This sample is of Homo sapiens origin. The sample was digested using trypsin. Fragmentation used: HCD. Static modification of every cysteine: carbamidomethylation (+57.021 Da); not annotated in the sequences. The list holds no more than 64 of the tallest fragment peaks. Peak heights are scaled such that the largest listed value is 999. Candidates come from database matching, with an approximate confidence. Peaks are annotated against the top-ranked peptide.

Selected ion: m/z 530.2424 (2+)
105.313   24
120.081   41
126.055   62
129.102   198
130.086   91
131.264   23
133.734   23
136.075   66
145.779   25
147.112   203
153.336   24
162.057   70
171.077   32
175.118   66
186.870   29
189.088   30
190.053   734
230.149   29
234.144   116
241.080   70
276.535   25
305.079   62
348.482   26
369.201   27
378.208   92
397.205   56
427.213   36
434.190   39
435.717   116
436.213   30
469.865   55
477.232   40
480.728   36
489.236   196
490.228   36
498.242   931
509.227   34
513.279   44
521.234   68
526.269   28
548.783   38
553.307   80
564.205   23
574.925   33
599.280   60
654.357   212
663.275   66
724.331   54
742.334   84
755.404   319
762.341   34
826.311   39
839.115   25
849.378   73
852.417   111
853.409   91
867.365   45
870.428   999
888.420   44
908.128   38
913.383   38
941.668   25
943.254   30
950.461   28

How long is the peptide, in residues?
It contains 8 residues.

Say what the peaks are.
147.112 is y1, 234.144 is y2, 397.205 is y3, 553.307 is y4, 654.357 is y5, 755.404 is y6, 378.208 is y6^2+, 870.428 is y7, 435.717 is y7^2+, 190.053 is b1, 305.079 is b2, 663.275 is b5, 129.102 is y1-18, 130.086 is y1-17, 369.201 is y6-18^2+, 852.417 is y7-18, 853.409 is y7-17, 241.080 is b2-64, 599.280 is b5-64, 762.341 is b6-64, 162.057 is a1, 498.242 is prec-64^2+, 521.234 is prec-18^2+, 136.075 is imm. Y

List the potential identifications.
1) (+42.01)-M(+15.99)DTTRYSK [99%]

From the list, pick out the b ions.
b1, b2 and b5.